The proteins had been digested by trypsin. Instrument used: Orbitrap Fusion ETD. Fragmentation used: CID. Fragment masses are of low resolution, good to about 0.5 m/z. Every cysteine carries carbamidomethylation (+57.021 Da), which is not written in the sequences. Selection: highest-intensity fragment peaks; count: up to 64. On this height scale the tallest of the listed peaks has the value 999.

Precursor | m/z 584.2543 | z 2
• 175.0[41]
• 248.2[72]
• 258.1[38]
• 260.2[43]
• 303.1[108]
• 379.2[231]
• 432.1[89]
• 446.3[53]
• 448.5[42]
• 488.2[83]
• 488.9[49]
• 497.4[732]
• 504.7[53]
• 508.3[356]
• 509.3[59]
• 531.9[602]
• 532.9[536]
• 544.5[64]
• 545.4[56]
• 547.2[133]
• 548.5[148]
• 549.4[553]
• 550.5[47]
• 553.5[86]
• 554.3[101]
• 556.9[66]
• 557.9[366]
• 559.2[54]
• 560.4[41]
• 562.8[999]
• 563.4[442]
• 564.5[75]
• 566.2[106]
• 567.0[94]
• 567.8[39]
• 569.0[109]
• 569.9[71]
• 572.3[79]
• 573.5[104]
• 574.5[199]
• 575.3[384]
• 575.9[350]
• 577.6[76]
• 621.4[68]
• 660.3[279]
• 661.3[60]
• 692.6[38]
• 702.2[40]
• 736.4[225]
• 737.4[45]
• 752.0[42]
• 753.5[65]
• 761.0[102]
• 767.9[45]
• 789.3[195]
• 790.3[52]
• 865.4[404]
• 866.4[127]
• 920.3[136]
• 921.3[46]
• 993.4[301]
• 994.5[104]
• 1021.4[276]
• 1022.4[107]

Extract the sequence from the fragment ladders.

Precursor: m/z 584.2543; charge: 2+; neutral mass: 1166.494 Da.

y ions, from the C-terminus, starting at water plus a proton (19.018):
y2 248.2: +229.2 = a gap (could be D + N, or K/Q + T, in either order)
y3 379.2: +131.0 = M
y4 508.3: +129.1 = E
y5 621.4: +113.1 = L/I
y6 736.4: +115.0 = D
y7 865.4: +129.0 = E
y8 993.4: +128.0 = K/Q
Last y ion to whole peptide (MH+): 174.1 = possibly S + S

b-ion ladder, read starting at the N-terminus, from a single proton (1.007):
b ion 175.0: +174.0 = possibly S + S
b ion 303.1: +128.1 = K/Q
b ion 432.1: +129.0 = E
b ion 547.2: +115.1 = D
b ion 660.3: +113.1 = L/I
b ion 789.3: +129.0 = E
b ion 920.3: +131.0 = M
b ion 1021.4: +101.1 = T
Delta mass, final b ion to full peptide (MH+ minus water): 128.1 = K/Q

These singly charged ions give only part of the sequence: {174.0}(K/Q)EDLEMT(K/Q). L = Leu or Ile.

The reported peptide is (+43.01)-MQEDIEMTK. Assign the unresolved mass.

The gap of 174.0 is (+43.01)-M, calculated 174.046.
Its calculated mass is 1166.495 Da, and the precursor gives 1166.494.

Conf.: probable
Assignments: b1 (175.0), y2 (248.2), b2 (303.1), y3 (379.2), b3 (432.1), y8-H2O^2+ (488.2), y8^2+ (497.4), y4 (508.3), y4 isotope (509.3), b4 (547.2), p-H2O^2+ (575.3), y5 (621.4), b5 (660.3), b5 isotope (661.3), y6 (736.4), y6 isotope (737.4), b6 (789.3), b6 isotope (790.3), y7 (865.4), y7 isotope (866.4), b7 (920.3), b7 isotope (921.3), y8 (993.4), y8 isotope (994.5), b8 (1021.4), b8 isotope (1022.4)